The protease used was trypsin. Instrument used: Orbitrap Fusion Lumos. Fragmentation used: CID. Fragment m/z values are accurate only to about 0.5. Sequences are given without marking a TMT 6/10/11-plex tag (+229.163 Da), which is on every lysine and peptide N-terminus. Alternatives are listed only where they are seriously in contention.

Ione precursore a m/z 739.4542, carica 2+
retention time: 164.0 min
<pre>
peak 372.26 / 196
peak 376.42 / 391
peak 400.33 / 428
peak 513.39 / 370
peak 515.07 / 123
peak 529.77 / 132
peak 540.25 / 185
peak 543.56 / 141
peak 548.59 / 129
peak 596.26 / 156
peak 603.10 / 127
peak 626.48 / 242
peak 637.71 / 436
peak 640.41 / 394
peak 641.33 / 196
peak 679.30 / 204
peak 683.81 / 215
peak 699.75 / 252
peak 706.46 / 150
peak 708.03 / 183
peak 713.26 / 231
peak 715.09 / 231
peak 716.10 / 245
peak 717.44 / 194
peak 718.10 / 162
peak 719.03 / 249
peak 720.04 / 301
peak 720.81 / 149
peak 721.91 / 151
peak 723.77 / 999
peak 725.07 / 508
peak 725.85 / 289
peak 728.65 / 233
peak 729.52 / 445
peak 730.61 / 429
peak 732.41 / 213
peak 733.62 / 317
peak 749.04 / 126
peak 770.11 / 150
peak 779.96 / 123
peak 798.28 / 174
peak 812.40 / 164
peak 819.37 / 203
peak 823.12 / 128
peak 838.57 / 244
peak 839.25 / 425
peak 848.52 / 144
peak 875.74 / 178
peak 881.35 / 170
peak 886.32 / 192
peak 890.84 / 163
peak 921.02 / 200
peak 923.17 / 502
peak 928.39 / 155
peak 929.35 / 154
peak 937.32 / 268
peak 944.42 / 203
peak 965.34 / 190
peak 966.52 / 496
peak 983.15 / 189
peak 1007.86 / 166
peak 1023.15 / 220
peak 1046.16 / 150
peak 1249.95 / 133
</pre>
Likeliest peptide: GILPIDTYK (0.95)
PTMs: only the fixed ones | Matched intensity: 14% | Backbone bonds with an ion: 4 of 8 | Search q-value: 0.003
Matched peaks:
372.26 → a2
376.42 → y1
400.33 → b2
513.39 → b3
640.41 → y3
641.33 → y3 isotope
838.57 → b6